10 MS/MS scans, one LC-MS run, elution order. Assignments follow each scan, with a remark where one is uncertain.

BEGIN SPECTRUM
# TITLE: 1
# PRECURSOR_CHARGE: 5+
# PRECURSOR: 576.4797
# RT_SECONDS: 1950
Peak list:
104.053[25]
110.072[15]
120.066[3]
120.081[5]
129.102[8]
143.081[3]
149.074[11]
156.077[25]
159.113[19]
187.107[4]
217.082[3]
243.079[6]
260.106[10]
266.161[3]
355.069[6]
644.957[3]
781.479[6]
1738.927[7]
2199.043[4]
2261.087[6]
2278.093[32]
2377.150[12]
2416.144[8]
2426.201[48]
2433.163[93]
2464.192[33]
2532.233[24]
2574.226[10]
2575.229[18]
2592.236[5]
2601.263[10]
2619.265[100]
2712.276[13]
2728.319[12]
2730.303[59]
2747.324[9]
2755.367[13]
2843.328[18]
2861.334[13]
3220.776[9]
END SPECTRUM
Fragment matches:
ion	m/z
y_1	156.077
y_20	2433.163
y_21	2532.233
y_22	2619.265
y_23	2747.324
b_2	260.106
y_2-H2O	266.161
y_20-NH3	2416.144
y_22-H2O	2601.263
y_23-NH3	2730.303
b_2-NH3	243.079
int. SV-CO	159.113
int. SV	187.107
immonium M	104.053
immonium H	110.072
immonium F	120.081
Top candidate: MQSVGNMRKC(+57.02)STSRLLEAC(+57.02)TFHKH
Confidence: 60%

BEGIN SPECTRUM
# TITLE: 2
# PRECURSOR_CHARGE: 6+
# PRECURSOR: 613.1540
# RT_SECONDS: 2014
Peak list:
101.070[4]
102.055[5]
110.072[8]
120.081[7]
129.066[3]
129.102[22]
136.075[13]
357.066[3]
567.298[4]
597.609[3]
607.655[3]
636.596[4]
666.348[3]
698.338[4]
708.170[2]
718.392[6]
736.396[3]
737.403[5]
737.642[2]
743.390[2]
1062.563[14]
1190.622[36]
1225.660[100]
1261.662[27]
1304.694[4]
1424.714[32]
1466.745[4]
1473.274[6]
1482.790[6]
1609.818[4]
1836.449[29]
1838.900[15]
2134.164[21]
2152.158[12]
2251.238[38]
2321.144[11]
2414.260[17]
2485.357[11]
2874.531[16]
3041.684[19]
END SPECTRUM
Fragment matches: -
Top candidate: no reliable match

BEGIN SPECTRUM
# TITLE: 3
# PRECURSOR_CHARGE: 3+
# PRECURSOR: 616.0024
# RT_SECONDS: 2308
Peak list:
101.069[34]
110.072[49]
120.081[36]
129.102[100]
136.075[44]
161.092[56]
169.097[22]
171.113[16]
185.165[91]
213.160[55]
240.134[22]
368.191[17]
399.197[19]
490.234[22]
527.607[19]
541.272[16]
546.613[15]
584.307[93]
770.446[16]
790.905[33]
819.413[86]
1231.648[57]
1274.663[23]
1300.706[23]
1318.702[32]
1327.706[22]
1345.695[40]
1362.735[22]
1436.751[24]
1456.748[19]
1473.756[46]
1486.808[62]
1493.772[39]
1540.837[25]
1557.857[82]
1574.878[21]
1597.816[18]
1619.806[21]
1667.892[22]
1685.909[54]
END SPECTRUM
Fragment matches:
ion	m/z
y_2	161.092
b_2	213.160
b_14	1486.808
b_15	1557.857
b_16	1685.909
b_12-H2O	1300.706
b_15-NH3	1540.837
b_16-H2O	1667.892
a_2	185.165
int. PAA	240.134
int. PAAQ	368.191
immonium Q	101.069
immonium H	110.072
immonium F	120.081
Top candidate: IVLGHHLGKDFTPAAQAA
Confidence: 90%

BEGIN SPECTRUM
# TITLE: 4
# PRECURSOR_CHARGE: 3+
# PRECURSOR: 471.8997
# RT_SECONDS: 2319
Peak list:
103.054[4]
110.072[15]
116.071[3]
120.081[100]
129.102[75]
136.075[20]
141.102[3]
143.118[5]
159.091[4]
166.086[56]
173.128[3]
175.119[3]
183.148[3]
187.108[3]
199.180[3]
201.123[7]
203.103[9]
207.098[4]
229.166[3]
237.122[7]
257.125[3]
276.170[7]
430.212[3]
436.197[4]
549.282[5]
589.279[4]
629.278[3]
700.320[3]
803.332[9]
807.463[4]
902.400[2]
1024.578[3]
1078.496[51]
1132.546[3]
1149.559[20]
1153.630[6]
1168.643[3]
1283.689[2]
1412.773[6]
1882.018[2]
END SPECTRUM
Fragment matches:
ion	m/z
y_1	166.086
y_2	237.122
b_2	276.170
b_3	436.197
b_4	549.282
b_10	1078.496
b_11++	589.279
immonium F	120.081
Top candidate: FKC(+57.02)LKDGGGDVAF
Confidence: 98%

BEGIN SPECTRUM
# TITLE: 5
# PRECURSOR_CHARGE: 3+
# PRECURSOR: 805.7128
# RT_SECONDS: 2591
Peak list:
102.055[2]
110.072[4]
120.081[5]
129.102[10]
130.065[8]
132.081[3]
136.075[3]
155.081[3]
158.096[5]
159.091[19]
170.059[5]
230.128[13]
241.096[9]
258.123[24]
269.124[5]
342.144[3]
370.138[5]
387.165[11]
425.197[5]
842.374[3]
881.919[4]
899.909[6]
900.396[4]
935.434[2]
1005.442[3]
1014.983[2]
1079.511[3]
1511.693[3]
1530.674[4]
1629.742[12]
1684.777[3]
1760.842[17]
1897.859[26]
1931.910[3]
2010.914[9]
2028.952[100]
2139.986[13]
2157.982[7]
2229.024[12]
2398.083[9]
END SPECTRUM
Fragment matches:
ion	m/z
y_14	1760.842
y_16	1931.910
y_17	2028.952
y_17++	1014.983
y_18	2157.982
y_18++	1079.511
y_19	2229.024
b_2	258.123
b_3	387.165
y_18-H2O	2139.986
a_2	230.128
int. PG	155.081
int. PGN	269.124
immonium E	102.055
immonium H	110.072
immonium F	120.081
immonium W	159.091
Top candidate: WAEPGNPC(+57.02)VTHKC(+57.02)EKFQDVL
Confidence: 90%

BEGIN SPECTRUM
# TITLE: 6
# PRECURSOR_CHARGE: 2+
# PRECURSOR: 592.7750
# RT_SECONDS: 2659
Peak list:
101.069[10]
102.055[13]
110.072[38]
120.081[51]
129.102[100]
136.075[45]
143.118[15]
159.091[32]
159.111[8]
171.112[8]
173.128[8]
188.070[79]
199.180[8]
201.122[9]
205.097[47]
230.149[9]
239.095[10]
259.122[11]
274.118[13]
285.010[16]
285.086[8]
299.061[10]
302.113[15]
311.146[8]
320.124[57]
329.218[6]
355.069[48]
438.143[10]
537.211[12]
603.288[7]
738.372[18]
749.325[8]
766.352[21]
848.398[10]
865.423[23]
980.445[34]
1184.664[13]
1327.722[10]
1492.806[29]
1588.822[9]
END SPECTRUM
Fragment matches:
ion	m/z
y_1	205.097
y_2	320.124
b_2	230.149
b_3	329.218
b_5	603.288
b_6	766.352
b_7	865.423
b_8	980.445
y_2-H2O	302.113
b_6-NH3	749.325
b_7-NH3	848.398
int. C(+57.02)NY	438.143
int. VC(+57.02)NY	537.211
immonium Y	136.075
immonium W	159.091
Top candidate: TKVC(+57.02)NYVDW
Confidence: 98%

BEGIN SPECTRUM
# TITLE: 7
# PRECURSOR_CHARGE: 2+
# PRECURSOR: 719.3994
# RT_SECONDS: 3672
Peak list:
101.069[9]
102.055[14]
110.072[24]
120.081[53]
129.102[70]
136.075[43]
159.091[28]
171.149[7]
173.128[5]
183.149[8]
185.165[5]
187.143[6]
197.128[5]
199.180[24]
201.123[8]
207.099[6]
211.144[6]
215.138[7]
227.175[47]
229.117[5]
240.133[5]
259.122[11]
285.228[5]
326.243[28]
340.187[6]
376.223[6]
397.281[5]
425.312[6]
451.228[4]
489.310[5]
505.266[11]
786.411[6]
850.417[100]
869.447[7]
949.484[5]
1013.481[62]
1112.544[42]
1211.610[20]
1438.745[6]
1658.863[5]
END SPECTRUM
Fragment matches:
ion	m/z
y_6	850.417
y_7	1013.481
y_8	1112.544
y_9	1211.610
b_2	227.175
b_3	326.243
b_4	425.312
a_2	199.180
immonium Q	101.069
immonium Y	136.075
immonium W	159.091
Top candidate: LLVVYPWTQRY
Confidence: 90%

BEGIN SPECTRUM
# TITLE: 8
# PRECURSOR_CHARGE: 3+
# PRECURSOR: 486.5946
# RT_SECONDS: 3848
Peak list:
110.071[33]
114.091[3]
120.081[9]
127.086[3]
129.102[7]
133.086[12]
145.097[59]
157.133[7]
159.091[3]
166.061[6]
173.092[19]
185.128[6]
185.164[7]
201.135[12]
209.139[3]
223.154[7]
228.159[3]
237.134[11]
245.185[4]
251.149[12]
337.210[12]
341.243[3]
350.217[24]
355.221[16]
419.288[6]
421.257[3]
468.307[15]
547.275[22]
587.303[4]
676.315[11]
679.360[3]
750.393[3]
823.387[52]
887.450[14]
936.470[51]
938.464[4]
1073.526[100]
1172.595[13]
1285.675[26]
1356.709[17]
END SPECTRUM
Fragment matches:
ion	m/z
y_3	547.275
y_4	676.315
y_5	823.387
y_6	936.470
y_7	1073.526
y_8	1172.595
y_9	1285.675
y_10	1356.709
b_2	173.092
a_2	145.097
int. AI-CO	157.133
int. AI	185.128
int. VH-CO	209.139
int. HL-CO	223.154
int. VH	237.134
int. HL	251.149
int. IVH	350.217
int. AIVH	421.257
immonium H	110.071
immonium F	120.081
immonium W	159.091
Top candidate: TAIVHLFEWRW
Confidence: 99%

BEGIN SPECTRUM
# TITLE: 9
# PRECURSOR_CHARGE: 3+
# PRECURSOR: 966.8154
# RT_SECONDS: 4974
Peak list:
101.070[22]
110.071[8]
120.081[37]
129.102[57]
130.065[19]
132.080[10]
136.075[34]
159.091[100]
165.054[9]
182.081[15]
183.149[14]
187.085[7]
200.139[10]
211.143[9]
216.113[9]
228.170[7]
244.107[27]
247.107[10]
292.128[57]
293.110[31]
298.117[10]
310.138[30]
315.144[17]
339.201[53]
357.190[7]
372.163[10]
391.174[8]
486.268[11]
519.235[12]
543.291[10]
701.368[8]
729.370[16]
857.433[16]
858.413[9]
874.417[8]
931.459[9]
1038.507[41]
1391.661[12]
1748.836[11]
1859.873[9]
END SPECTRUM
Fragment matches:
ion	m/z
y_1	182.081
y_2	310.138
y_8	1038.507
b_12	1391.661
b_15++	874.417
y_2-H2O	292.128
y_2-NH3	293.110
int. PLQ	339.201
int. LWG	357.190
int. GWQ	372.163
int. FGW	391.174
int. PLQF	486.268
int. QFGW	519.235
int. PLQFG	543.291
int. PLQFGW	729.370
immonium Q	101.070
immonium F	120.081
immonium Y	136.075
immonium W	159.091
Top candidate: FAKYGPENEQNLLWGLPLQFGWQY
Confidence: 60%

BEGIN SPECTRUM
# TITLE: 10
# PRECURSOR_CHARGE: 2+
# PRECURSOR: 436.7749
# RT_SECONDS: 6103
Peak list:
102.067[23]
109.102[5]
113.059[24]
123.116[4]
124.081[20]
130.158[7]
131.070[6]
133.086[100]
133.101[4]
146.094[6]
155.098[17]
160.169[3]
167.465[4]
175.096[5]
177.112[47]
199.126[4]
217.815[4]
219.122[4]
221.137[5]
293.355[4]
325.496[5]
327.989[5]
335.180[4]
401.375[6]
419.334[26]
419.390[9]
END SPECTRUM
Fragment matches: -
Top candidate: none found

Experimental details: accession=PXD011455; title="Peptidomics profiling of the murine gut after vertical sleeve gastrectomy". Sampled organism(s): Mus musculus. The sample: extract: 80% acetonitrile supernatant, HLB solid phase extraction, reduced and alkylated peptides. The peptides were not produced by a protease digestion step. Tandem mass spectra were obtained on Q Exactive.